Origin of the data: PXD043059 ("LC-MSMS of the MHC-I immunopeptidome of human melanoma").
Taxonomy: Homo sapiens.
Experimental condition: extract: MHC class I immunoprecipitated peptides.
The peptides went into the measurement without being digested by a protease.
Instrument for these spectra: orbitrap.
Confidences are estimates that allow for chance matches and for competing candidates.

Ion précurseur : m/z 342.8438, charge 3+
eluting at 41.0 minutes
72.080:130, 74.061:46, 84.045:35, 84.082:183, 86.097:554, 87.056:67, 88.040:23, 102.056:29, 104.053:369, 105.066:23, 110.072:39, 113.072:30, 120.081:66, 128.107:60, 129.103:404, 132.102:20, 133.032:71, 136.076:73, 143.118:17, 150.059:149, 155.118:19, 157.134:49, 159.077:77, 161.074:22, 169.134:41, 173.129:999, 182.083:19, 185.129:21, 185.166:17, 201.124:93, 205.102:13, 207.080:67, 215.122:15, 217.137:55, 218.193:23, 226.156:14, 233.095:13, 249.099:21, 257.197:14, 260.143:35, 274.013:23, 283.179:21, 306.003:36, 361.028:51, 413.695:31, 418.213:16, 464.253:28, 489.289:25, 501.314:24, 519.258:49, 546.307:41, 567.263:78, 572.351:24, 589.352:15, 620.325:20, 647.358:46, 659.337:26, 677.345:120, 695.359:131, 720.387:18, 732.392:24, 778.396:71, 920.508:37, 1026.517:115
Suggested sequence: SIMKKTMGM
Estimated probability: 98%
Runners-up: -
Modified residues: none; Formula: C42H79N11O12S3; Mass error: +2.3 ppm; Matched intensity: 59%; Backbone bonds with an ion: 5 of 8; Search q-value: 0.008; Source protein: Deubiquitinating protein VCPIP1 (VCPIP1, Q96JH7); Residues: 926-934; Species: Homo sapiens; Precursor neutral mass: 1025.510 Da; Residues whose order the peaks leave open: S1-I2, K5-M7
Identified fragments: 150.059 = y1+ | 207.080 = y2+ | 567.263 = y5+ | 695.359 = y6+ | 201.124 = b2+ | 677.345 = y6-H2O+ | 173.129 = a2+ | 1026.517 = prec+ | 205.102 = int TM-CO | 233.095 = int TM | 257.197 = int KK | 260.143 = int MK | 418.213 = int KTMG | 489.289 = int MKKT | 74.061 = Imm-T | 84.082 = Imm-K-NH3 | 86.097 = Imm-L/I | 104.053 = Imm-M